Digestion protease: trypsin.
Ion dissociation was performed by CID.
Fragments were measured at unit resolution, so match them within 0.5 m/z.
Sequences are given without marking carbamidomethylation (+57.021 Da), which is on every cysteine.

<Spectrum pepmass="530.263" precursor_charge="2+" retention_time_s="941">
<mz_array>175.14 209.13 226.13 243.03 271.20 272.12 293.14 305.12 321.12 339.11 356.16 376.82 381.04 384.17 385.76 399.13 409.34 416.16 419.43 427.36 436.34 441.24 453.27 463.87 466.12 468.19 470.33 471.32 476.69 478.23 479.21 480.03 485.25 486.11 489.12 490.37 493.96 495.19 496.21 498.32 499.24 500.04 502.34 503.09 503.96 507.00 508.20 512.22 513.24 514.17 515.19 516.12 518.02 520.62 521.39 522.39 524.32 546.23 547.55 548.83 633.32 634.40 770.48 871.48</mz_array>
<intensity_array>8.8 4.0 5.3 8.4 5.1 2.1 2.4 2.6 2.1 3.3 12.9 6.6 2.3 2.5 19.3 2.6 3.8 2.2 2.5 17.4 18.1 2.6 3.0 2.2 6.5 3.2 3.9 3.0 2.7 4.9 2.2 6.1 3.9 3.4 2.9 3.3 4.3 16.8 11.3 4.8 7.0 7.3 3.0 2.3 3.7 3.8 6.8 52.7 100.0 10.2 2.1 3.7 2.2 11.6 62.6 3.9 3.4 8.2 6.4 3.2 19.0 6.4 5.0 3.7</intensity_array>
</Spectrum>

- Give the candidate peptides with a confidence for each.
  - TSTHSGNISR, probability 0.99

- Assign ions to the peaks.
  prec-18^2+ 521.39; y7^2+ 385.76; y6 633.32; y8^2+ 436.34; y8-18^2+ or b4 427.36; y1 175.14; y5 546.23; y6 13C 634.40; y7 770.48; y8 871.48; a4 399.13

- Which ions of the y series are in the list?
  y1, y5, y6, y7 and y8.

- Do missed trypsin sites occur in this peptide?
  None.